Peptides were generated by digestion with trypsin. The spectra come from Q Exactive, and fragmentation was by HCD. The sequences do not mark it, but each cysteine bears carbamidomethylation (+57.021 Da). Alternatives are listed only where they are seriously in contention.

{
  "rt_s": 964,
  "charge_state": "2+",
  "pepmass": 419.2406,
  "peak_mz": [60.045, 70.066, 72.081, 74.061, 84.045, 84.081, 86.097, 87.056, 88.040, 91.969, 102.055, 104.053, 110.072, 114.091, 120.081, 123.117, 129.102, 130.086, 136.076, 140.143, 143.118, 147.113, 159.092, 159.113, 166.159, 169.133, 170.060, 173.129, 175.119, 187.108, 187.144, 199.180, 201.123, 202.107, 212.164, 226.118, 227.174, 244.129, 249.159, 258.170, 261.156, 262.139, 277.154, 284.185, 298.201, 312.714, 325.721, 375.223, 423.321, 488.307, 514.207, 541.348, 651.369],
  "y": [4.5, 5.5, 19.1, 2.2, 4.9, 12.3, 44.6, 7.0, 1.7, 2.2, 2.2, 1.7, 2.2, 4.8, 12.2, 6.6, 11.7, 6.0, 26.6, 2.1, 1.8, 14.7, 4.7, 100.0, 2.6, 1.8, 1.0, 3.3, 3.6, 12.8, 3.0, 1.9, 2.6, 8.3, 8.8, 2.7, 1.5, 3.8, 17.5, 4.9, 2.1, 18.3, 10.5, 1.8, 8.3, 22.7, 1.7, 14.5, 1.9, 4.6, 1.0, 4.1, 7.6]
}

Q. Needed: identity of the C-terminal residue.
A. K = lysine.

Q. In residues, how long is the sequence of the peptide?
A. Residue count: 7.

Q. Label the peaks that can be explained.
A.
m/z 60.045: a1
m/z 72.081: imm. V
m/z 84.081: imm. K-NH3
m/z 86.097: imm. L/I
m/z 88.040: imm. D
m/z 129.102: y1-H2O
m/z 130.086: y1-NH3
m/z 136.076: imm. Y
m/z 147.113: y1
m/z 159.113: a2
m/z 187.108: b2
m/z 199.180: internal-II-CO
m/z 227.174: internal-II
m/z 244.129: y2-H2O
m/z 249.159: internal-YI-CO
m/z 262.139: y2
m/z 277.154: internal-YI
m/z 375.223: y3
m/z 488.307: y4
m/z 651.369: y5

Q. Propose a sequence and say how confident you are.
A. SVYIIDK (prob. 98%)

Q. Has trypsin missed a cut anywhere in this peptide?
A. Zero.

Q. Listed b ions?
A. b2.

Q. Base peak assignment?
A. The peak at m/z 159.113 is the ion a2, which here means the first 2 residues (SV), charge 1+, minus CO.

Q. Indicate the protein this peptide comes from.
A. Alpha-1,4 glucan phosphorylase (malQ, A0A3R5WL56, Coprococcus eutactus), residues 874 to 880 (not unique: other genes encoding it, 1).